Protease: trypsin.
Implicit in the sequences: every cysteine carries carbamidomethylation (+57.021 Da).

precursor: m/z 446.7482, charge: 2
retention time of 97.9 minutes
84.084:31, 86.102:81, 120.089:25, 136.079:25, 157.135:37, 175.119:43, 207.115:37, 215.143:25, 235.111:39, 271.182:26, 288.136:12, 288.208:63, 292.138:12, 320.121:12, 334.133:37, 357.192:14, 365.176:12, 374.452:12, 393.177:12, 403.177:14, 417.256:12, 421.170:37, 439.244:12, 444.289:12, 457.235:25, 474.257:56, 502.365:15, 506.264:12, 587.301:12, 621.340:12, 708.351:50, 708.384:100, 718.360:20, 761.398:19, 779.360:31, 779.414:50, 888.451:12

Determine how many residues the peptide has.
Residue count: 8.

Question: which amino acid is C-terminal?
Arginine, written R.

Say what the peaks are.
[(157.135, "a2"), (175.119, "y1"), (207.115, "int(SF-CO)"), (235.111, "int(SF)"), (271.182, "y2-NH3"), (288.208, "y2"), (417.256, "y3"), (421.170, "int(SFGE)"), (457.235, "y4-NH3"), (474.257, "y4"), (587.301, "b6-H2O"), (621.340, "y5"), (708.351, "y6"), (718.360, "b7"), (761.398, "y7-H2O"), (779.414, "y7")]

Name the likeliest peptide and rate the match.
IASFGEIR - 99%

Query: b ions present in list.
b7.

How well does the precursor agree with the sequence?
Taking 446.7480 as the calculated m/z, the error equals +0.5 ppm.

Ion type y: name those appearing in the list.
y1, y2, y3, y4, y5, y6 and y7.